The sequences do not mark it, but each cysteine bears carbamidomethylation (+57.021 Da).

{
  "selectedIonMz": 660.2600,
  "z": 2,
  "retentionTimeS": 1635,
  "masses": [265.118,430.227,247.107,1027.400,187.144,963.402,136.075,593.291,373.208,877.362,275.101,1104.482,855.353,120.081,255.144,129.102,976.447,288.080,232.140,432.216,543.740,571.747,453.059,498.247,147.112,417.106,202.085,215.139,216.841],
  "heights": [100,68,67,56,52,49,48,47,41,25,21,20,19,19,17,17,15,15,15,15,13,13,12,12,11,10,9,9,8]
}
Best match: EYGDDM[+15.9949]YGPEK
Certainty: 99%
Share of listed intensity explained: 60% | Bonds covered: 6 of 10 | Protein: THUMP domain-containing protein 1 (THUMPD1, Q9NXG2) | Protein positions: 67-77 | Organism: Homo sapiens | Neutral mass: 1318.505 Da | Residues whose order the peaks leave open: E1-Y2, G3-D4, D5-M6, P9-E10
Annotated peaks: a2 = 265.118 | y4 = 430.227 | y9 = 1027.400 | y9-CH4SO = 963.402 | immonium Y = 136.075 | y5 = 593.291 | y3 = 373.208 | b2-H2O = 275.101 | y7 = 855.353 | y1-H2O = 129.102 | internal GDD = 288.080 | y1 = 147.112

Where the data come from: Sample source (organism): Homo sapiens. Fragmentation: HCD.